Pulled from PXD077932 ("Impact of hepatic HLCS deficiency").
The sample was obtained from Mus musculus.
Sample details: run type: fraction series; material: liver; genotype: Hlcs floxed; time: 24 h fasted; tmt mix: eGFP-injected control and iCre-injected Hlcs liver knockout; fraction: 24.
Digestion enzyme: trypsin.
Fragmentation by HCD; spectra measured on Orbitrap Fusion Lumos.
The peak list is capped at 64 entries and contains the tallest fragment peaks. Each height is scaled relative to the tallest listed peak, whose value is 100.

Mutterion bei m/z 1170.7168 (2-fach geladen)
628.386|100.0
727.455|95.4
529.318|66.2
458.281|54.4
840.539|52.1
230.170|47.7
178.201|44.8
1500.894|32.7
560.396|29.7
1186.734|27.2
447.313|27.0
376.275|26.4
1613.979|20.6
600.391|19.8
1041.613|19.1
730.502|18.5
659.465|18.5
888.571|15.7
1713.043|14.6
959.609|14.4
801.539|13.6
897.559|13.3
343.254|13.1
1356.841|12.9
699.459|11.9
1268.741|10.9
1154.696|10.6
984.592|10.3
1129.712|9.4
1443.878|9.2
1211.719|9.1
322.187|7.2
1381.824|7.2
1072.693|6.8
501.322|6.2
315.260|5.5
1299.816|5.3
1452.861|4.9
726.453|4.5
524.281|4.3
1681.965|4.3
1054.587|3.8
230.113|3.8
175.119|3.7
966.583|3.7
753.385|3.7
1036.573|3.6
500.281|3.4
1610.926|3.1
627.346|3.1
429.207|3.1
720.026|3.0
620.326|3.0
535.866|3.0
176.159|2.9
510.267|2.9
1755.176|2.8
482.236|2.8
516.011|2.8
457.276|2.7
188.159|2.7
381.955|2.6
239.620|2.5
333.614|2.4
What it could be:
1. [TMT6plex]-LDAVVIGSGIGGLASAAVLAK[TMT6plex] (99%)
Elemental formula: C100[13C]8H188N24[15N]2O30
Calculated mass: 2339.4194 Da
Precursor mass error: -0.1 ppm
Bond coverage: 20 of 20
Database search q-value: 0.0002
Source protein: All-trans-retinol 13,14-reductase (Retsat, Q64FW2)
Observed mass: 2339.419 Da
Assigned peaks:
* 376.275 = y1
* 447.313 = y2
* 560.396 = y3
* 659.465 = y4
* 730.502 = y5
* 801.539 = y6
* 888.571 = y7
* 959.609 = y8
* 1072.693 = y9
* 1129.712 = y10
* 1186.734 = y11
* 1299.816 = y12
* 1356.841 = y13
* 1443.878 = y14
* 1500.894 = y15
* 1613.979 = y16
* 1713.043 = y17
* 343.254 = b1
* 458.281 = b2
* 529.318 = b3
* 628.386 = b4
* 727.455 = b5
* 840.539 = b6
* 897.559 = b7
* 984.592 = b8
* 1041.613 = b9
* 1154.696 = b10
* 1211.719 = b11
* 1268.741 = b12
* 1381.824 = b13
* 1452.861 = b14
* 1610.926 = b16
* 1681.965 = b17
* 966.583 = b8-H2O
* 315.260 = a1
* 501.322 = a3
* 600.391 = a4
* 699.459 = a5
* 230.113 = internal ASA
* 230.170 = tag ion